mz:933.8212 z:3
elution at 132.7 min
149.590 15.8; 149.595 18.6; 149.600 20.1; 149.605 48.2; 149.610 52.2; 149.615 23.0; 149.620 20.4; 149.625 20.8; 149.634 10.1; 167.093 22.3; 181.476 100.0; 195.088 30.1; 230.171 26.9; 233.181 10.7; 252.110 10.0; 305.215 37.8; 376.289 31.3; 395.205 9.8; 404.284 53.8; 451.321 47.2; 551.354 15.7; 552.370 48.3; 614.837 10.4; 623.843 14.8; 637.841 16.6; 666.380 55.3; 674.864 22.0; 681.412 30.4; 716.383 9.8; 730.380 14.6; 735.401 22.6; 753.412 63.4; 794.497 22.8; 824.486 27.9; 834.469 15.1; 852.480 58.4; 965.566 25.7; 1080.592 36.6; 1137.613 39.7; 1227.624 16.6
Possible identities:
#1 [TMTpro]-VFDSVLDGHGQLSDC[Carbamidomethyl]ALETK[TMTpro] (99%)
Elemental formula: C109[13C]14H197N27[15N]4O40S; Calculated monoisotopic mass: 2798.4406 Da; Precursor error: +0.4 ppm; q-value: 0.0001; Protein: F-box/WD repeat-containing protein 5 (Fbxw5, Q9QXW2); Location: 310-329; Order not fixed by the main ion series: G10-Q11, S13-A16
Annotated peaks: 167.09 int. GH-CO, 195.09 int. GH, 252.11 int. GHG, 305.22 intact tag, 376.29 a1, 404.28 b1, 451.32 y1, 551.35 b2, 552.37 y2, 637.84 b9++, 666.38 b3, 681.41 y3, 730.38 b11++, 735.40 b4-H2O, 753.41 b4, 794.50 y4, 824.49 a5, 834.47 b5-H2O, 852.48 b5, 965.57 b6, 1080.59 b7, 1137.61 b8, 1227.62 y8

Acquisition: Species listed for the study: Homo sapiens and Mus musculus. Enzyme: trypsin. Mass spectrometer: Orbitrap Eclipse. Fragmentation method: HCD.